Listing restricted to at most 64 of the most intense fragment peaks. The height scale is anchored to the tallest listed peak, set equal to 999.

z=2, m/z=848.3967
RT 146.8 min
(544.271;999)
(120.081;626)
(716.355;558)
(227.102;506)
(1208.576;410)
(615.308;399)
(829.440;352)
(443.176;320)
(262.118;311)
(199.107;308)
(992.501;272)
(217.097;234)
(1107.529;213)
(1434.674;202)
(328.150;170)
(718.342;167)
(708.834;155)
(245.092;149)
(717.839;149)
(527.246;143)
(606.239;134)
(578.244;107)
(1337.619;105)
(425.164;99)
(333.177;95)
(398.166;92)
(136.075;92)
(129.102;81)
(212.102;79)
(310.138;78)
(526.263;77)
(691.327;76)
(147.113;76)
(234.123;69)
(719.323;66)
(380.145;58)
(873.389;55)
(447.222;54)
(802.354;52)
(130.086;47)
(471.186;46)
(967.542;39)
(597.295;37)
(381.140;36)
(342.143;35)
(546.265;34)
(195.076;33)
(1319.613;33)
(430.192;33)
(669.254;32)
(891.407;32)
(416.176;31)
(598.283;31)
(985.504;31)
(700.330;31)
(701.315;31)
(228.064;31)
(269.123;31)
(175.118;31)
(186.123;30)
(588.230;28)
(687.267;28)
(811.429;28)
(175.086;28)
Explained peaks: Imm-F 120.081, y1-H2O 129.102, y1-NH3 130.086, Imm-Y 136.075, y1 147.113, internal-PE-CO 199.107, internal-NP 212.102, internal-PE 227.102, a2 234.123, b2-NH3 245.092, b2 262.118, internal-PNG 269.123, internal-PET-H2O 310.138, internal-PET 328.150, y3 333.177, b3-NH3 342.143, internal-TDY 380.145, internal-PNGE 398.166, y4-NH3 430.192, internal-PETD 443.176, y4 447.222, b4-NH3 471.186, y5-H2O 526.263, y5-NH3 527.246, y5 544.271, y6-H2O 597.295, y6-NH3 598.283, internal-PETDY 606.239, y6 615.308, b6-NH3 687.267, y13-H2O++ 708.834, y7 716.355, y13++ 717.839, y13++ iso1 718.342, internal-PETDYL 719.323, y8-H2O 811.429, y8 829.440, y9 992.501, y10 1107.529, y11 1208.576, y12-H2O 1319.613, y12 1337.619, y13 1434.674
Rank 1: FNPETDYLTAPNGEK (99%)
Molecular formula: C75H110N18O27; Theoretical neutral mass: 1694.7788 Da; Error: +0.0 ppm; Explained intensity: 88%; Cleavages seen: 12 of 14; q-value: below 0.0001; From protein: Aconitate hydratase, mitochondrial (aco2, Q6PEI6); Species: Danio rerio; Neutral mass: 1694.779 Da; Stretches of unproven order: F1-N2, G13-E14

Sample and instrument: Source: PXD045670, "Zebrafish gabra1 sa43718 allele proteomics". Sample origin: Danio rerio. TCA precipitation, PreOmics iST tryptic digestion, C18 nanoLC (180 min gradient), Q Exactive Plus DDA top10 positive mode, label-free spectral counts. Recorded for this sample: material: whole brain homogenate. Enzyme: trypsin.